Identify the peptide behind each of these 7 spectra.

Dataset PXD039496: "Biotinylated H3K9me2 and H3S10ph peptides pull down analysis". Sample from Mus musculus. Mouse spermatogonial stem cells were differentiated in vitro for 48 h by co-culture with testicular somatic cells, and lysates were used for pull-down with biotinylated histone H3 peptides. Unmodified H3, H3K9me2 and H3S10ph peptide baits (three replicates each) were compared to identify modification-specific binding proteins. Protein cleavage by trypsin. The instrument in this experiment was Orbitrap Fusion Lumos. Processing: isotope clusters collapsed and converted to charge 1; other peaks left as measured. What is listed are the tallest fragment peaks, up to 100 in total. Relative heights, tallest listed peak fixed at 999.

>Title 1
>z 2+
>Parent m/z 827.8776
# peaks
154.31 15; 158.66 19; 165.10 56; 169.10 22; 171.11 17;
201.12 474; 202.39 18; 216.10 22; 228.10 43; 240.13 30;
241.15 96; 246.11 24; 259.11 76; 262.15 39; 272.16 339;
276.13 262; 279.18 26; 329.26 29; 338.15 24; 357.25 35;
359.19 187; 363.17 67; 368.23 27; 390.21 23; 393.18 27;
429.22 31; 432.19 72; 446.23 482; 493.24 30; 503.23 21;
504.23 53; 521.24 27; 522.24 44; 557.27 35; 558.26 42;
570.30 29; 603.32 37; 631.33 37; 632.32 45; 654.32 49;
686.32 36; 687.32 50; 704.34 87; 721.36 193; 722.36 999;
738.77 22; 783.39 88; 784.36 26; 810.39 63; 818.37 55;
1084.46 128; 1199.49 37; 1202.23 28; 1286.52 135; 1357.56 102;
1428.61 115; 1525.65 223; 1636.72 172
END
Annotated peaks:
* 262.15 = y(2) +SR
* 390.21 = y(3) +Q
* 654.32 = y(5) +TY
* 1084.46 = y(10)
* 1199.49 = y(11) +D
* 1286.52 = y(12) +S
* 1357.56 = y(13) +A
* 1428.61 = y(14) +A
* 1525.65 = y(15) +P
* 368.23 = b(4)
* 570.30 = b(6) +SD
* 279.18 = b(3)-H2O
* 810.39 = b(9)-H2O
* 818.37 = precursor-H2O(2+)
Proposed peptide: KPAASDSGNGDTYQSR isolated at M+1, probability 99%

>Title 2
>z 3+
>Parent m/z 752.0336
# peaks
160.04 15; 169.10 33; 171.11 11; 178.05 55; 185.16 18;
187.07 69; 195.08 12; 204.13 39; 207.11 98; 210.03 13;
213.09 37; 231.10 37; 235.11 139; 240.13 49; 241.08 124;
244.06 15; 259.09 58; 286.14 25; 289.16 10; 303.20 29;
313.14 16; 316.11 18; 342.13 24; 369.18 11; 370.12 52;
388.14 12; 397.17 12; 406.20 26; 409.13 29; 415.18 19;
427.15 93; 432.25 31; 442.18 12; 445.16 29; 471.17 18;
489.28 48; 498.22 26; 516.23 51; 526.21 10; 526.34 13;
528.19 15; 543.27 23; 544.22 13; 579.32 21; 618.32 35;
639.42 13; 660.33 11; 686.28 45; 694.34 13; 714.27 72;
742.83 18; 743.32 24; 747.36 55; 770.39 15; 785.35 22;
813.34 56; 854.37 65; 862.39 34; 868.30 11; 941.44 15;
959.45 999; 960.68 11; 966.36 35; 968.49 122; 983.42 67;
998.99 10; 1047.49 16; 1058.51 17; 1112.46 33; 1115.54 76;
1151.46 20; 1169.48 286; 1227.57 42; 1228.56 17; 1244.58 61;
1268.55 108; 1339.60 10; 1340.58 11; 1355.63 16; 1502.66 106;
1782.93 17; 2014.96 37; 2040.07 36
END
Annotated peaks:
* 406.20 = y(4)
* 543.27 = y(5) +H
* 770.39 = y(7) +NL
* 968.49 = y(9) +PT
* 1227.57 = y(12) +GSD
* 1355.63 = y(13) +Q
* 959.45 = y(19)(2+)
* 2014.96 = y(20) +P
* 169.10 = b(2) +PA
* 240.13 = b(3) +A
* 998.99 = y(20)-H2O(2+)
Proposed peptide: PAAPGTFGSLQGSDPTNLHGSSR, probability 90%

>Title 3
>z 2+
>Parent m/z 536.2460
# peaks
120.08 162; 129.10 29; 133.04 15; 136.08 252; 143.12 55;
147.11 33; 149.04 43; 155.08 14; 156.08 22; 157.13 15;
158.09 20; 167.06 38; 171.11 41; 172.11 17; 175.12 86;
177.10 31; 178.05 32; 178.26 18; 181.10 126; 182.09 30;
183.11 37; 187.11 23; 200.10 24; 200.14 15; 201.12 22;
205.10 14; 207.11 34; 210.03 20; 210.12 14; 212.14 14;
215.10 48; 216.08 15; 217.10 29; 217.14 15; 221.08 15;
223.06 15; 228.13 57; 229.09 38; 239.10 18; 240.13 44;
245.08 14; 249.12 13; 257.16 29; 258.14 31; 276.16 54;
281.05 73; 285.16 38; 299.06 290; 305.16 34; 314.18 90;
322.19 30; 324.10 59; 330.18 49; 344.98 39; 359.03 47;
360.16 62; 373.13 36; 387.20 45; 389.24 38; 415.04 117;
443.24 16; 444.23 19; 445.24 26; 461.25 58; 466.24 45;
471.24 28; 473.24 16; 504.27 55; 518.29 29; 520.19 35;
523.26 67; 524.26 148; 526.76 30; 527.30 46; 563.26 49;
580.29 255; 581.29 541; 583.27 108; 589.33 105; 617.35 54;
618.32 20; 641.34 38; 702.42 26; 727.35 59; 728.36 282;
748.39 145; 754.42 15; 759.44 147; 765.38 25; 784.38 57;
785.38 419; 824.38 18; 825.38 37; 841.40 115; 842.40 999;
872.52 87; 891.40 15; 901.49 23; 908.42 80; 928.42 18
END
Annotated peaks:
* 147.11 = y(1) +K
* 389.24 = y(3) +IE
* 504.27 = y(4) +D
* 617.35 = y(5) +I
* 748.39 = y(6) +M
* 908.42 = y(7) +C(cam)
* 324.10 = b(2) +YC(cam)
* 129.10 = y(1)-H2O
* 258.14 = y(2)-H2O
* 891.40 = y(7)-NH3
* 133.04 = imm(C(cam))
* 136.08 = imm(Y)
Proposed peptide: YC(cam)MIDIEK, probability 90%

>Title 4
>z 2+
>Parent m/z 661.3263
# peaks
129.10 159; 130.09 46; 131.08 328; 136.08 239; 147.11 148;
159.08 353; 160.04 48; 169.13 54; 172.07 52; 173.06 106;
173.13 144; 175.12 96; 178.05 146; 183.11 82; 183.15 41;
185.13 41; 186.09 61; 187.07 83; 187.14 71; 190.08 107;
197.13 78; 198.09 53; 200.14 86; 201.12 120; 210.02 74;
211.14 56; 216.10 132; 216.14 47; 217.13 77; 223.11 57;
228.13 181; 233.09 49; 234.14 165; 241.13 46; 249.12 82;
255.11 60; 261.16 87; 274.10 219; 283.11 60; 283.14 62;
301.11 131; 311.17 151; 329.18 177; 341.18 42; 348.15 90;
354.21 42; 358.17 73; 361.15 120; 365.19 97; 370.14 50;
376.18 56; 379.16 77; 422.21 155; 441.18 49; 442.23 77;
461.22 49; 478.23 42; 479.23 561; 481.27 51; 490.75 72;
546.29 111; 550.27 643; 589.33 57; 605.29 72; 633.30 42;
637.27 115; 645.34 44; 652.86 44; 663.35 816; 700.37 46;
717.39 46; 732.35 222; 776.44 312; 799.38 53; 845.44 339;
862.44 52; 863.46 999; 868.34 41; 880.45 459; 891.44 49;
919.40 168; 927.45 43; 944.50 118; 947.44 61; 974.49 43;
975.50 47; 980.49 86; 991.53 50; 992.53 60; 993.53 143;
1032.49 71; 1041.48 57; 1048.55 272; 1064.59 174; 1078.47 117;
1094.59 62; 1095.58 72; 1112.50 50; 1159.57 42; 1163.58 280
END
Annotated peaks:
* 147.11 = y(1) +K
* 234.14 = y(2) +S
* 365.19 = y(3) +M
* 422.21 = y(4) +G
* 479.23 = y(5) +G
* 550.27 = y(6) +A
* 663.35 = y(7) +L
* 776.44 = y(8) +I
* 863.46 = y(9) +S
* 991.53 = y(10) +Q
* 1048.55 = y(11) +G
* 1163.58 = y(12) +D
* 159.08 = b(2) +SA
* 274.10 = b(3) +D
* 129.10 = y(1)-H2O
* 130.09 = y(1)-NH3
* 216.14 = y(2)-H2O
* 461.22 = y(5)-H2O
* 645.34 = y(7)-H2O
* 974.49 = y(10)-NH3
* 441.18 = b(5)-H2O
* 131.08 = a(2)
* 173.06 = internal DG
* 173.13 = internal SI-CO
* 183.11 = internal SI-H2O
* 185.13 = internal LA
* 186.09 = internal GQ
* 187.07 = internal AD
* 198.09 = internal QS-H2O
* 201.12 = internal SI
* 216.10 = internal QS
* 301.11 = internal DGQ
* 311.17 = internal QSI-H2O
* 329.18 = internal QSI
* 975.50 = y(10)-NH3 iso1
* 992.53 = y(10) iso1
Proposed peptide: SADGQSILAGGMSK, probability 99%

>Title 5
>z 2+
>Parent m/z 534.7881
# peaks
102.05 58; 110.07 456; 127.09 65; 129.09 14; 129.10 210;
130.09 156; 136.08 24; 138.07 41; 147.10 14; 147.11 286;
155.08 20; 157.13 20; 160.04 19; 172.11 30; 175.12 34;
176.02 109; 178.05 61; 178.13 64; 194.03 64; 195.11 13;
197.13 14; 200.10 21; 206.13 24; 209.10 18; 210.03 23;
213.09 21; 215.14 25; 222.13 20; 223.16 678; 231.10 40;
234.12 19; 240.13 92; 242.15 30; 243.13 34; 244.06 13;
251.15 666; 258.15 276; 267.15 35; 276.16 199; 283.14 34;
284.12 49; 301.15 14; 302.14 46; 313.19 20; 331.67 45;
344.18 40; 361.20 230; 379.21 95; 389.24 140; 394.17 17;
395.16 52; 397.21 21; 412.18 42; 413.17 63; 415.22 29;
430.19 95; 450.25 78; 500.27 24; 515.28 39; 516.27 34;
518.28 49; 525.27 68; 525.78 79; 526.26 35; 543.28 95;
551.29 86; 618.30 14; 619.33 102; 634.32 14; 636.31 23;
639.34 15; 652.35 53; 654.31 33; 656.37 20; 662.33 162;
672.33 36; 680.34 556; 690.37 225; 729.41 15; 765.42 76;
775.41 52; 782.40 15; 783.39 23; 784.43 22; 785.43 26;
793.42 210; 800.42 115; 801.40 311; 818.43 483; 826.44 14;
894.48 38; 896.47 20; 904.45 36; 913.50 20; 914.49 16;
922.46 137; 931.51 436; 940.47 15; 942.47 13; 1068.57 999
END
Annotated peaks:
* 147.11 = y(1) +K
* 276.16 = y(2) +E
* 389.24 = y(3) +I
* 518.28 = y(4) +E
* 619.33 = y(5) +T
* 690.37 = y(6) +A
* 818.43 = y(7) +Q
* 931.51 = y(8) +L
* 251.15 = b(2) +HL
* 379.21 = b(3) +Q
* 450.25 = b(4) +A
* 551.29 = b(5) +T
* 680.34 = b(6) +E
* 793.42 = b(7) +I
* 397.21 = b(7)(2+)
* 922.46 = b(8) +E
* 129.10 = y(1)-H2O
* 130.09 = y(1)-NH3
* 258.15 = y(2)-H2O
* 500.27 = y(4)-H2O
* 800.42 = y(7)-H2O
* 801.40 = y(7)-NH3
* 913.50 = y(8)-H2O
* 361.20 = b(3)-H2O
* 267.15 = b(5)-H2O(2+)
* 662.33 = b(6)-H2O
* 331.67 = b(6)-H2O(2+)
* 775.41 = b(7)-H2O
* 904.45 = b(8)-H2O
* 223.16 = a(2)
* 652.35 = a(6)
* 765.42 = a(7)
* 525.78 = precursor-H2O(2+)
* 1068.57 = precursor
* 172.11 = internal QA-CO
* 200.10 = internal QA
* 213.09 = internal TE-H2O
* 215.14 = internal EI-CO
* 231.10 = internal TE
* 242.15 = internal LQ
* 243.13 = internal EI
* 284.12 = internal ATE-H2O
* 302.14 = internal ATE
* 313.19 = internal LQA
* 415.22 = internal ATEI
* 430.19 = internal QATE
* 102.05 = imm(E)
* 110.07 = imm(H)
Proposed peptide: HLQATEIEK, probability 99%

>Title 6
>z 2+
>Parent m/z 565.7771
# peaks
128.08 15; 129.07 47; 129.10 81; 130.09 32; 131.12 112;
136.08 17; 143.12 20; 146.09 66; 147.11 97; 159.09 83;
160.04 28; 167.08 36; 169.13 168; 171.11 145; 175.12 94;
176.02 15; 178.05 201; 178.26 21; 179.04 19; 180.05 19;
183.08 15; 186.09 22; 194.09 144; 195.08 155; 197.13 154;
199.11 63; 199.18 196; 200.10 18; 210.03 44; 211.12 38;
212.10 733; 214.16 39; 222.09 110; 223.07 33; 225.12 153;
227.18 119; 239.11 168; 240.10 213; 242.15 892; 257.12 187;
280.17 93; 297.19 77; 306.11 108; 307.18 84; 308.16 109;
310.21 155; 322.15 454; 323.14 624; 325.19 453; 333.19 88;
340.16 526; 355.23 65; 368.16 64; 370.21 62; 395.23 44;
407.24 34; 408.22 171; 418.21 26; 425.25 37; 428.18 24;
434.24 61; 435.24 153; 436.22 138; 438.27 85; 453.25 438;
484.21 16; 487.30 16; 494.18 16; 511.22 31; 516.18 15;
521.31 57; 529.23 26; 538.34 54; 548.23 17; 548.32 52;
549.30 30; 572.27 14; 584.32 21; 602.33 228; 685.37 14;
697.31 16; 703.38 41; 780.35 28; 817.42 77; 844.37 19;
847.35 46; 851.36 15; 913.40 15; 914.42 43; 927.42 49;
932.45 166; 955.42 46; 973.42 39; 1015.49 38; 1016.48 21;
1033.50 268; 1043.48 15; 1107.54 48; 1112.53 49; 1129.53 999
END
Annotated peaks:
* 147.11 = y(1) +K
* 333.19 = y(2) +W
* 434.24 = y(3) +T
* 602.33 = y(5) +PA
* 703.38 = y(6) +T
* 817.42 = y(7) +N
* 932.45 = y(8) +D
* 1033.50 = y(9) +T
* 199.11 = b(2) +PT
* 428.18 = b(4) +DN
* 529.23 = b(5) +T
* 129.10 = y(1)-H2O
* 130.09 = y(1)-NH3
* 584.32 = y(5)-H2O
* 685.37 = y(6)-H2O
* 1015.49 = y(9)-H2O
* 1016.48 = y(9)-NH3
* 511.22 = b(5)-H2O
* 780.35 = b(8)-H2O
* 171.11 = a(2)
* 159.09 = imm(W)
Proposed peptide: PTDNTPATWK, probability 90%

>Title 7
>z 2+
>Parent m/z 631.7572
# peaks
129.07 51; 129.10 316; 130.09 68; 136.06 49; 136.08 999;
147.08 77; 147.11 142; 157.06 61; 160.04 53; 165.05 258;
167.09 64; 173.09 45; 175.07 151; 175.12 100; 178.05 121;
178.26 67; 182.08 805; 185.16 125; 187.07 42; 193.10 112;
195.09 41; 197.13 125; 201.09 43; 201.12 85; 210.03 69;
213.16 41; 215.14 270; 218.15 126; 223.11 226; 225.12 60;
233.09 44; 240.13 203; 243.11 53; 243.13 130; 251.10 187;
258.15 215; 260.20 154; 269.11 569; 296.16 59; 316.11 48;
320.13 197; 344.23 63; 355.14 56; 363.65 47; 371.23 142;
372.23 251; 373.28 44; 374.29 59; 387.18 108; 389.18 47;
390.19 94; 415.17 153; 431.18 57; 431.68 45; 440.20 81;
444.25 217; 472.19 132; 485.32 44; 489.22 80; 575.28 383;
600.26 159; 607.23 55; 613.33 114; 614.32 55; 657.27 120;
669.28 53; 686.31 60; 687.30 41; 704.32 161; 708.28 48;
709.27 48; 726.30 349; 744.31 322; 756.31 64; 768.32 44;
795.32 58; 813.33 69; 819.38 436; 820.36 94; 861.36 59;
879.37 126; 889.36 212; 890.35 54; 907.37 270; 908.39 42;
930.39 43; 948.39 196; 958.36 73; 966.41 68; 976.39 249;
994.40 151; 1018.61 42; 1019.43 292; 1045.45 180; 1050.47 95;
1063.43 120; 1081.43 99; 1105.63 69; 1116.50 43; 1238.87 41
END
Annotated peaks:
* 182.08 = y(1) +Y
* 269.11 = y(2) +S
* 415.17 = b(4)
* 472.19 = b(5) +G
* 600.26 = b(6) +Q
* 657.27 = b(7) +G
* 744.31 = b(8) +S
* 907.37 = b(9) +Y
* 994.40 = b(10) +S
* 1081.43 = b(11) +S
* 251.10 = y(2)-H2O
* 726.30 = b(8)-H2O
* 363.65 = b(8)-H2O(2+)
* 889.36 = b(9)-H2O
* 890.35 = b(9)-NH3
* 976.39 = b(10)-H2O
* 1063.43 = b(11)-H2O
* 193.10 = a(2)
* 387.18 = a(4)
* 879.37 = a(9)
* 966.41 = a(10)
* 243.11 = internal GQG
* 136.08 = imm(Y)
Proposed peptide: GYGHGQGSYSSY, probability 99%